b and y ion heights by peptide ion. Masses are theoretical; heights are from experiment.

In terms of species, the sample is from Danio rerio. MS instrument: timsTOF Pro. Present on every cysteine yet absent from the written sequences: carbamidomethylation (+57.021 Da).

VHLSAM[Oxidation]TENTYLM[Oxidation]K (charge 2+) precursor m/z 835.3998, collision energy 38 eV
237.135, 0.488 <b2> / 294.148, 0.256 <y2>
350.219, 1.000 <b3> / 407.232, 0.197 <y3>
437.251, 0.156 <b4> / 508.288, 0.072 <b5>
570.296, 0.125 <y4> / 655.323, 0.088 <b6>
671.343, 0.034 <y5> / 756.371, 0.041 <b7>
785.386, 0.091 <y6> / 885.413, 0.206 <b8>
914.429, 0.038 <y7> / 999.456, 0.031 <b9>
1015.477, 0.034 <y8> / 1100.504, 0.066 <b10>
1162.512, 0.088 <y9> / 1233.549, 0.103 <y10>
1263.567, 0.175 <b11> / 1320.581, 0.031 <y11>
1433.665, 0.094 <y12>

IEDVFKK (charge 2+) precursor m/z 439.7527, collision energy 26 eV
243.134, 0.643 <b2> / 275.208, 0.804 <y2>
358.161, 1.000 <b3> / 422.276, 0.821 <y3>
521.345, 0.821 <y4> / 604.298, 0.161 <b5>
636.372, 0.893 <y5> / 765.414, 0.393 <y6>

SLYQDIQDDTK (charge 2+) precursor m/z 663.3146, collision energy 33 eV
248.160, 0.513 <y2> / 363.187, 0.112 <y3>
364.187, 0.775 <b3> / 478.214, 0.562 <y4>
492.245, 0.300 <b4> / 606.273, 0.888 <y5>
607.272, 0.538 <b5> / 719.357, 1.000 <y6>
720.356, 0.112 <b6> / 834.384, 0.788 <y7>
962.443, 0.663 <y8> / 963.442, 0.387 <b8>
1125.506, 0.650 <y9>

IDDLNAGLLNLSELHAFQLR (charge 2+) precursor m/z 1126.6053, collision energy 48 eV
288.203, 0.505 <y2> / 344.145, 0.583 <b3>
416.262, 0.681 <y3> / 457.229, 0.341 <b4>
563.330, 0.571 <y4> / 571.272, 0.681 <b5>
634.367, 0.670 <y5> / 642.309, 0.341 <b6>
699.331, 0.396 <b7> / 771.426, 0.517 <y6>
812.415, 1.000 <b8> / 884.510, 0.637 <y7>
925.499, 0.110 <b9> / 1013.553, 0.494 <y8>
1039.542, 0.275 <b10> / 1100.585, 0.110 <y9>
1152.626, 0.505 <b11> / 1213.669, 0.363 <y10>
1327.712, 0.308 <y11> / 1368.701, 0.231 <b13>
1440.796, 0.099 <y12>

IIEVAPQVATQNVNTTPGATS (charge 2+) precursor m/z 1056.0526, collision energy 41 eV
335.156, 0.125 <y4> / 356.218, 0.131 <b3>
432.209, 1.000 <y5> / 455.286, 0.118 <b4>
526.324, 0.206 <b5> / 533.257, 0.224 <y6>
634.304, 0.081 <y7> / 748.347, 0.209 <y8>
751.435, 0.156 <b7> / 847.416, 0.131 <y9>
850.503, 0.165 <b8> / 921.540, 0.103 <b9>
961.458, 0.078 <y10> / 1022.588, 0.122 <b10>
1089.517, 0.034 <y11> / 1150.647, 0.034 <b11>
1190.565, 0.097 <y12> / 1261.602, 0.090 <y13>
1363.758, 0.065 <b13> / 1585.782, 0.031 <y16>
1679.896, 0.125 <b16>

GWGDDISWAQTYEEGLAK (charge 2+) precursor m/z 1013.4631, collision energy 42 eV
218.150, 1.000 <y2> / 244.108, 0.484 <b2>
301.130, 0.123 <b3> / 331.234, 0.533 <y3>
388.255, 0.459 <y4> / 416.156, 0.484 <b4>
517.298, 0.803 <y5> / 531.183, 0.672 <b5>
644.267, 0.475 <b6> / 646.341, 0.131 <y6>
731.299, 0.246 <b7> / 809.404, 0.148 <y7>
910.452, 0.517 <y8> / 917.379, 0.451 <b8>
988.416, 0.180 <b9> / 1038.510, 0.082 <y9>
1109.547, 0.484 <y10> / 1217.522, 0.074 <b11>
1295.627, 0.467 <y11> / 1382.659, 0.623 <y12>
1610.770, 0.074 <y14>

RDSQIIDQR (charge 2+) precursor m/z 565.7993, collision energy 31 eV
303.178, 0.754 <y2> / 359.167, 0.307 <b3>
418.204, 0.526 <y3> / 487.226, 0.368 <b4>
600.310, 0.395 <b5> / 644.373, 0.079 <y5>
713.394, 0.193 <b6> / 772.431, 0.193 <y6>
828.421, 1.000 <b7> / 859.463, 0.307 <y7>
956.480, 0.368 <b8> / 974.490, 0.465 <y8>

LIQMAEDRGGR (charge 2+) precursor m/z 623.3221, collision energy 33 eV
227.175, 0.794 <b2> / 289.162, 0.361 <y3>
355.234, 1.000 <b3> / 445.263, 0.639 <y4>
486.274, 0.196 <b4> / 557.312, 0.103 <b5>
560.290, 0.381 <y5> / 686.354, 0.268 <b6>
689.333, 0.289 <y6> / 760.370, 0.134 <y7>
801.381, 0.278 <b7> / 891.410, 0.742 <y8>
957.482, 0.237 <b8> / 1014.504, 0.536 <b9>
1019.469, 0.093 <y9> / 1071.525, 0.186 <b10>

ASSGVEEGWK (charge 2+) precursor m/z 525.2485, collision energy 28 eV
303.130, 0.055 <b4> / 333.192, 0.122 <y2>
390.214, 0.271 <y3> / 402.198, 0.110 <b5>
519.256, 0.458 <y4> / 531.241, 0.381 <b6>
648.299, 1.000 <y5> / 717.305, 0.110 <b8>
747.367, 0.254 <y6> / 804.389, 0.547 <y7>
891.421, 0.298 <y8> / 978.453, 0.265 <y9>

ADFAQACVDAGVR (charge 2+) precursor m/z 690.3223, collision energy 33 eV
274.187, 0.098 <y2> / 331.209, 0.367 <y3>
334.140, 1.000 <b3> / 402.246, 0.851 <y4>
405.177, 0.226 <b4> / 517.273, 0.171 <y5>
533.235, 0.299 <b5> / 604.273, 0.098 <b6>
616.341, 0.325 <y6> / 764.303, 0.103 <b7>
776.372, 0.188 <y7> / 847.409, 0.226 <y8>
975.468, 0.162 <y9> / 1046.505, 0.124 <y10>
1193.573, 0.090 <y11>

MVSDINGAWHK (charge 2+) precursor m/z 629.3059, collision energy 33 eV
231.116, 0.346 <b2> / 284.172, 0.533 <y2>
318.148, 0.136 <b3> / 433.175, 0.692 <b4>
470.251, 0.562 <y3> / 541.288, 0.143 <y4>
546.259, 0.381 <b5> / 598.310, 0.321 <y5>
660.302, 0.029 <b6> / 712.353, 1.000 <y6>
717.324, 0.032 <b7> / 788.361, 0.035 <b8>
825.437, 0.549 <y7> / 940.464, 0.295 <y8>
1027.496, 0.962 <y9> / 1111.499, 0.073 <b10>
1126.564, 0.136 <y10>

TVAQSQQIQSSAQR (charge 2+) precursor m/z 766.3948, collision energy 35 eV
201.123, 0.140 <b2> / 272.160, 0.201 <b3>
303.178, 0.129 <y2> / 374.215, 0.229 <y3>
400.219, 0.224 <b4> / 461.247, 0.330 <y4>
487.251, 0.542 <b5> / 548.279, 1.000 <y5>
615.310, 0.229 <b6> / 676.337, 0.508 <y6>
743.368, 0.369 <b7> / 789.421, 0.330 <y7>
856.452, 0.279 <b8> / 917.480, 0.162 <y8>
984.511, 0.324 <b9> / 1045.538, 0.112 <y9>
1132.571, 0.056 <y10> / 1158.575, 0.129 <b11>
1260.629, 0.106 <y11> / 1331.666, 0.050 <y12>

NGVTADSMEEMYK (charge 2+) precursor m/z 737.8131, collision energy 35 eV
271.140, 1.000 <b3> / 310.176, 0.398 <y2>
372.188, 0.337 <b4> / 441.217, 0.316 <y3>
443.225, 0.582 <b5> / 570.259, 0.479 <y4>
645.284, 0.439 <b7> / 699.302, 0.367 <y5>
830.342, 0.357 <y6> / 917.374, 0.459 <y7>
1032.401, 0.521 <y8> / 1034.410, 0.469 <b10>
1103.438, 0.592 <y9> / 1204.486, 0.214 <y10>
1303.554, 0.418 <y11>

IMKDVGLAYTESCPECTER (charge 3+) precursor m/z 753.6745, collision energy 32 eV
245.132, 0.150 <b2> / 304.162, 0.055 <y2>
396.171, 0.401 <y6++> / 405.209, 0.116 <y3>
414.736, 0.127 <b8++> / 476.187, 0.388 <y7++>
488.254, 0.108 <b4> / 496.268, 0.111 <b9++>
519.703, 0.219 <y8++> / 546.792, 0.129 <b10++>
565.240, 0.253 <y4> / 584.224, 0.164 <y9++>
587.322, 0.214 <b5> / 611.313, 0.185 <b11++>
634.748, 0.124 <y10++> / 644.344, 0.121 <b6>
654.829, 0.172 <b12++> / 694.282, 0.142 <y5>
716.279, 0.074 <y11++> / 734.844, 0.140 <b13++>
751.798, 0.087 <y12++> / 757.428, 0.129 <b7>
791.335, 1.000 <y6> / 808.340, 0.111 <y13++>
828.465, 0.256 <b8> / 836.851, 0.135 <y14++>
847.892, 0.053 <b15++> / 951.366, 0.348 <y7>
978.431, 0.071 <b17++> / 991.528, 0.198 <b9>
1007.946, 0.050 <y17++> / 1038.398, 0.229 <y8>
1073.466, 0.058 <y18++> / 1092.576, 0.024 <b10>
1167.441, 0.259 <y9> / 1221.618, 0.121 <b11>
1268.488, 0.137 <y10> / 1308.650, 0.063 <b12>
1431.552, 0.024 <y11> / 1468.681, 0.029 <b13>